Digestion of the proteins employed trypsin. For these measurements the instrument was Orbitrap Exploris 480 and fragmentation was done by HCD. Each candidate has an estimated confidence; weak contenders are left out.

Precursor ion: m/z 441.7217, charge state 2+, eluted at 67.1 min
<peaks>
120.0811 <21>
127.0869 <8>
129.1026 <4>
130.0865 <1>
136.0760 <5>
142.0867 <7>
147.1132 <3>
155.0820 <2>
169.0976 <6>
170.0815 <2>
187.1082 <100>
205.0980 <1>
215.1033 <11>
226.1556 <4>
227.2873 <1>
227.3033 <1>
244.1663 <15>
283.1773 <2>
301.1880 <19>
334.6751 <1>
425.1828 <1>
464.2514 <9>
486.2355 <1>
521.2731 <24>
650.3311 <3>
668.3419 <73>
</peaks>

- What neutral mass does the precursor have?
  (m/z − 1.00728) × 2 = 881.429 Da.

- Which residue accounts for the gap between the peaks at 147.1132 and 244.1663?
  Taking the difference yields 97.0531, in agreement with proline (P), residue mass 97.0528.

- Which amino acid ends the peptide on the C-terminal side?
  It is lysine (K).

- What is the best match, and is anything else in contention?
  DVFGYGPK
ID confidence: 0.99
Other candidates: none in contention

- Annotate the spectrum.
  120.0811 imm. F; 127.0869 int. GP-CO; 129.1026 y1-H2O; 130.0865 y1-NH3; 136.0760 imm. Y; 147.1132 y1; 155.0820 int. GP; 187.1082 a2; 205.0980 int. FG; 215.1033 b2; 226.1556 y2-H2O; 244.1663 y2; 283.1773 y3-H2O; 301.1880 y3; 334.6751 y6++; 425.1828 int. FGYG; 464.2514 y4; 521.2731 y5; 668.3419 y6

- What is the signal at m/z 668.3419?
  The ion observed at m/z 668.3419 is y6. It represents the last 6 residues (FGYGPK), charge 1+.

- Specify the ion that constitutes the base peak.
  m/z 187.1082 is due to a2, that is, the first 2 residues (DV), charge 1+, minus CO.